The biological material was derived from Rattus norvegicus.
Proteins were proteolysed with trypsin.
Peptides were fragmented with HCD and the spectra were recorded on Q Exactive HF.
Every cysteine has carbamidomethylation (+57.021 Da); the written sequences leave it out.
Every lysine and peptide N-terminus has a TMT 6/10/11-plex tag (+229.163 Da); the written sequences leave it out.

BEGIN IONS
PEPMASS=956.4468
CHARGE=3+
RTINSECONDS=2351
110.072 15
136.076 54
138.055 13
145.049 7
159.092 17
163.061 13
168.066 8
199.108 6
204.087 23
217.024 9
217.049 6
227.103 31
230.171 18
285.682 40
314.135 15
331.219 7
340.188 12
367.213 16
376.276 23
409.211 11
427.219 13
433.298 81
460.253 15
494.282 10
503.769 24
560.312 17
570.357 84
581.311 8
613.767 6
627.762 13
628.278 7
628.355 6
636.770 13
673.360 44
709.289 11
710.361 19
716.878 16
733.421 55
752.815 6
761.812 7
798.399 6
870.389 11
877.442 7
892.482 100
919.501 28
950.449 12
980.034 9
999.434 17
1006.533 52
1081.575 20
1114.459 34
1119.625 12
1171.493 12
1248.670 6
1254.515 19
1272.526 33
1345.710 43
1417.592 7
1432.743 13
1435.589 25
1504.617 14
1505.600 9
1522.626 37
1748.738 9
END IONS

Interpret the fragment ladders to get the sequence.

A precursor at m/z 956.4468 with charge 3+ means a neutral mass of 2866.319 Da.

y-ion series, C-terminus onward, starting at 19.018 (water plus a proton):
y1 376.276: +357.258 = K(+229.16)
y2 433.298: +57.022 = G
y3 570.357: +137.059 = H
y4 733.421: +163.064 = Y
y5 919.501: +186.080 = W
y6 1006.533: +87.032 = S
y7 1119.625: +113.092 = L/I
y8 1248.670: +129.045 = E
y9 1345.710: +97.040 = P
y10 1432.743: +87.033 = S
From the end of the y ladder to the whole peptide (MH+): 1434.58 = an unresolved gap

b ladder, read from the N-terminal end, beginning with a proton (1.007):
b1 331.219: +330.212 = T with the terminal +229.16
b2 494.282: +163.063 = Y
b3 581.311: +87.029 = S
b4 710.361: +129.050 = E
b5 870.389: +160.028 = C(+57.02)
b6 999.434: +129.045 = E
b7 1114.459: +115.025 = D
b8 1171.493: +57.034 = G
b9 1272.526: +101.033 = T
b10 1435.589: +163.063 = Y
b11 1522.626: +87.037 = S
b13 1748.738: +226.112 = perhaps E + P (order unknown)

TYSECEDGTYSPEISWYHGK, calculated mass 2866.316 Da, is the peptide that was matched. The steps do not tell L from I, so the letters chosen there are not shown by the ladders.

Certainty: 99%
Ion assignments:
mz,ion
376.276,y1
433.298,y2
570.357,y3
285.682,y3++
733.421,y4
367.213,y4++
919.501,y5
460.253,y5++
1006.533,y6
503.769,y6++
1119.625,y7
560.312,y7++
1248.670,y8
1345.710,y9
673.360,y9++
1432.743,y10
716.878,y10++
798.399,y11++
877.442,y13++
331.219,b1
494.282,b2
581.311,b3
710.361,b4
870.389,b5
999.434,b6
1114.459,b7
1171.493,b8
1272.526,b9
1435.589,b10
1522.626,b11
1748.738,b13
1254.515,b9-H2O
1417.592,b10-H2O
1504.617,b11-H2O
950.449,precursor-H2O+++
199.108,internal-PE-CO
227.103,internal-PE
314.135,internal-SPE
340.188,internal-PEI
427.219,internal-SPEI
110.072,imm(H)
136.076,imm(Y)
159.092,imm(W)
230.171,tag ion